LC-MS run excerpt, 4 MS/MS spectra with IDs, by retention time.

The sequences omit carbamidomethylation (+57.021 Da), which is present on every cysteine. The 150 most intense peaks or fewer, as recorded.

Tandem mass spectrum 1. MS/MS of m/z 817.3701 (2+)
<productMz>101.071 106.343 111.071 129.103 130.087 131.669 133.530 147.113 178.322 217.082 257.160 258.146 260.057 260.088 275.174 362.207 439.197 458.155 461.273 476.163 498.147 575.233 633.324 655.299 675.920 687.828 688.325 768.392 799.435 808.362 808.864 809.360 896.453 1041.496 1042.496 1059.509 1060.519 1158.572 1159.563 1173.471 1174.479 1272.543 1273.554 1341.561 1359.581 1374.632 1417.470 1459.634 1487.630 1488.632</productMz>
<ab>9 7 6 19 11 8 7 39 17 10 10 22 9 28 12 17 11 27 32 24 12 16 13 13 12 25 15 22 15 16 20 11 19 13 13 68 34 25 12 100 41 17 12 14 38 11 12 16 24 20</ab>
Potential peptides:
1. SGDSEVYQLGDVSQK and a sodium ion in place of a proton (+21.982 Da), position not fixed by the fragments - probable
Matched peaks:
1173.471,b11
1059.509,y9
1174.479,b11 iso1
147.113,y1
1359.581,b13
1060.519,y9 iso1
461.273,y4
260.088,b3
458.155,b5-H2O
1158.572,y10
687.828,y12²⁺
476.163,b5
1487.630,b14
258.146,y2-NH3
768.392,y7
1488.632,b14 iso1
808.864,precursor-NH3²⁺
896.453,y8
129.103,y1-H2O
1272.543,b12
362.207,y3
575.233,b6
1459.634,a14
808.362,precursor-H2O²⁺
688.325,y12²⁺ iso1
1341.561,b13-H2O
1042.496,y9-NH3
1041.496,y9-H2O
655.299,y6
275.174,y2
1273.554,b12 iso1
1374.632,y12
809.360,precursor-NH3²⁺ iso1
130.087,y1-NH3
257.160,y2-H2O
217.082,SE internal
101.071,imm(Q)

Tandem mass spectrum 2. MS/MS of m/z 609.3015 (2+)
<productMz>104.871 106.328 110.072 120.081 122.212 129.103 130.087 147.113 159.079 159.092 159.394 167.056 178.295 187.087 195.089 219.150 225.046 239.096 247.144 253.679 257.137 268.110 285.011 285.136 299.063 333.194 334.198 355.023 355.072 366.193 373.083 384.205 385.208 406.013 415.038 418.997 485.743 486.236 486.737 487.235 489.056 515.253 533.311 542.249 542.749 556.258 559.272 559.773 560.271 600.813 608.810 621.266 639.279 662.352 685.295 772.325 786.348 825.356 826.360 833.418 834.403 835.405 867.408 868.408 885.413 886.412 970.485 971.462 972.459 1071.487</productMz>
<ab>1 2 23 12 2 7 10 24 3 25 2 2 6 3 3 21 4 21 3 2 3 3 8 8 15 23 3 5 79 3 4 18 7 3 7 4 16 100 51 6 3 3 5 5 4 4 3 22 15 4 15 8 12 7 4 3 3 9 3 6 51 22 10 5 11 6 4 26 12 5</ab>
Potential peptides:
1. VFHGN[Deamidated]ESLWK - secure
Matched peaks:
486.236,y8²⁺
486.737,y8²⁺ iso1
834.403,y7
971.462,y8
159.092,imm(W)
147.113,y1
110.072,imm(H)
333.194,y2
835.405,y7 iso1
559.773,y9²⁺
219.150,a2
384.205,b3
560.271,y9²⁺ iso1
972.459,y8 iso1
120.081,imm(F)
885.413,b8
867.408,b8-H2O
130.087,y1-NH3
285.136,FH internal
662.352,y5
129.103,y1-H2O
385.208,b3 iso1
886.412,b8 iso1
487.235,y8²⁺ iso2
533.311,y4
868.408,b8-H2O iso1
1071.487,b9
556.258,b5
685.295,b6
772.325,b7
366.193,b3-H2O
195.089,HG internal
334.198,y2 iso1
247.144,b2

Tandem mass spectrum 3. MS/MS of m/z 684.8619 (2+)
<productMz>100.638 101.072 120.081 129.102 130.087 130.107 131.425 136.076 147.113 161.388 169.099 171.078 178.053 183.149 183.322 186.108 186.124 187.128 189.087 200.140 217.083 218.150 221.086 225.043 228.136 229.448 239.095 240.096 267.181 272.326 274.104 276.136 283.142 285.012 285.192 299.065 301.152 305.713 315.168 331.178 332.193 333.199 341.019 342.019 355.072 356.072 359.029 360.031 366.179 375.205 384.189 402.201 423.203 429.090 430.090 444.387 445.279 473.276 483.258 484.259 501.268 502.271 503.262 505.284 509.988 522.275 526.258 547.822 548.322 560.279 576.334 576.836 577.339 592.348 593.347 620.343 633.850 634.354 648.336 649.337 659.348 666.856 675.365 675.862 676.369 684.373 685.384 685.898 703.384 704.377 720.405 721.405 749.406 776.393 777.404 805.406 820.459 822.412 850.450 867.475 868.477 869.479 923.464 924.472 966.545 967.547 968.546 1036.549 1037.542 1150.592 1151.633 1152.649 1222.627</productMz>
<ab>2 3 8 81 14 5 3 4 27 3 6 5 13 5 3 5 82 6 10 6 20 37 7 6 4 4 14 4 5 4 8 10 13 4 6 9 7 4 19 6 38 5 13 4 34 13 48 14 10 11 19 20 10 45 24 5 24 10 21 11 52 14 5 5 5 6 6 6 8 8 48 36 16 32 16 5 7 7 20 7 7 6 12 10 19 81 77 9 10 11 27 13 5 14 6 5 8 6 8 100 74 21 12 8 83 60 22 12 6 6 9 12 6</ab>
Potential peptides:
1. TDGKVFQFLNAK at M+1 - probable
Matched peaks:
867.475,y7
966.545,y8
186.124,GK internal
129.102,y1-H2O
684.373,precursor²⁺
868.477,y7 iso1
967.547,y8 iso1
501.268,b5
576.334,y10²⁺
332.193,y3
218.150,y2
576.836,y10²⁺ iso1
592.348,y5
720.405,y6
147.113,y1
445.279,y4
968.546,y8 iso2
869.479,y7 iso2
483.258,b5-H2O
217.083,b2
648.336,b6
402.201,b4
384.189,b4-H2O
315.168,y3-NH3
577.339,y10²⁺ iso2
593.347,y5 iso1
502.271,b5 iso1
776.393,b7
130.087,y1-NH3
721.405,y6 iso1
923.464,b8
675.365,precursor-H2O²⁺
1036.549,b9
484.259,b5-H2O iso1
375.205,VFQ internal
703.384,y6-NH3
276.136,FQ internal
473.276,a5
675.862,precursor-H2O²⁺ iso1
189.087,a2
423.203,FQF internal
120.081,imm(F)
924.472,b8 iso1
850.450,y7-NH3
548.322,y9²⁺ iso1
274.104,b3
649.337,b6 iso1
301.152,DGK internal
634.354,y11²⁺ iso1
633.850,y11²⁺
547.822,y9²⁺
200.140,y2-H2O
187.128,GK internal iso1
522.275,VFQF internal
285.192,GKV internal
1150.592,b10
620.343,a6
130.107,y1-H2O iso1
333.199,y3 iso1
503.262,QFLN internal
228.136,LN internal
101.072,imm(Q)

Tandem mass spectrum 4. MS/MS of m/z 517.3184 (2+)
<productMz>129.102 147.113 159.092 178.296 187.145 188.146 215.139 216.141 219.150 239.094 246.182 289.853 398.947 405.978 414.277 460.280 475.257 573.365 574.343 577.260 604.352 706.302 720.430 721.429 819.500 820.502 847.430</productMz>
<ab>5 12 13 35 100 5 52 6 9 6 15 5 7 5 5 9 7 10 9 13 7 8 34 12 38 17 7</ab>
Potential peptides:
1. TLVFIVDVK - secure
Matched peaks:
187.145,a2
215.139,b2
819.500,y7
720.430,y6
820.502,y7 iso1
246.182,y2
147.113,y1
721.429,y6 iso1
573.365,y5
460.280,y4
475.257,FIVD internal
216.141,b2 iso1
188.146,a2 iso1
129.102,y1-H2O

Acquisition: The sample comes from Homo sapiens. Sample conditions: strain: HepG2; material: cell lysate; extract: biotinylated RNA probe streptavidin pull-down; fraction: gel band 08. Cleavage enzyme: trypsin. Analysis was carried out on Orbitrap Fusion Lumos.